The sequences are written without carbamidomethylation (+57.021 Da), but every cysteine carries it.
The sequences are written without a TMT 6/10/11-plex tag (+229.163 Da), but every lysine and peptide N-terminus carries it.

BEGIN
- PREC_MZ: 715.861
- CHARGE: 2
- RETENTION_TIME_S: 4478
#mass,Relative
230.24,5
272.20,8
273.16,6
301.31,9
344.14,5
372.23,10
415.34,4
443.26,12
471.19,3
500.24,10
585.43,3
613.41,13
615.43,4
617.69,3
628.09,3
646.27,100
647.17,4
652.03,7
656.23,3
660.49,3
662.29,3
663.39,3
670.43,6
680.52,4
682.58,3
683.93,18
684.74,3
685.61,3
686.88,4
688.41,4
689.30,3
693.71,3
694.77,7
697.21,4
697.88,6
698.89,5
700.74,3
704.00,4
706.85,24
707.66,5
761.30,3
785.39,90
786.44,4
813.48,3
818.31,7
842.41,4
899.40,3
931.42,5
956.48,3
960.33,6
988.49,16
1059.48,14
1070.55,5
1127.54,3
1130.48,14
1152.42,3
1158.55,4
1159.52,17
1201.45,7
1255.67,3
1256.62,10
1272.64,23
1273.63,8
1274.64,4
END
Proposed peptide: AAAGLGDGGGGGGER (99%)
Molecular formula: C54[13C]4H96N19[15N]O22
Calculated mass: 1429.7113 Da
Explained intensity: 64%
Backbone bonds with an ion: 13 of 14
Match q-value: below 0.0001
Source protein: RUN and FYVE domain-containing protein 1 (Rufy1, F1LR42)
Residues: 91-105
Precursor neutral mass: 1429.707 Da
Labelled peaks: 301.31 (b1), 372.23 (b2), 415.34 (a3), 443.26 (b3), 500.24 (b4), 585.43 (a5), 613.41 (b5), 646.27 (y8), 647.17 (y8 isotope), 670.43 (b6), 706.85 (precursor-H2O^2), 761.30 (y9), 785.39 (b7), 786.44 (b7 isotope), 818.31 (y10), 842.41 (b8), 899.40 (b9), 931.42 (y11), 956.48 (b10), 988.49 (y12), 1059.48 (y13), 1070.55 (b12), 1127.54 (b13), 1130.48 (y14), 1256.62 (b14)

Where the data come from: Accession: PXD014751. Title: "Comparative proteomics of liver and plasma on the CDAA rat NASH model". The specimen is from Rattus norvegicus. Recorded for this sample: strain: Han Wistar (RjHan:WI); time: 12 weeks on diet; diet: CDAA and CSAA animals mixed in one TMT plex. Enzyme: trypsin. Which instrument and fragmentation? Orbitrap Fusion Lumos and CID. Fragment masses are of low resolution, good to about 0.5 m/z.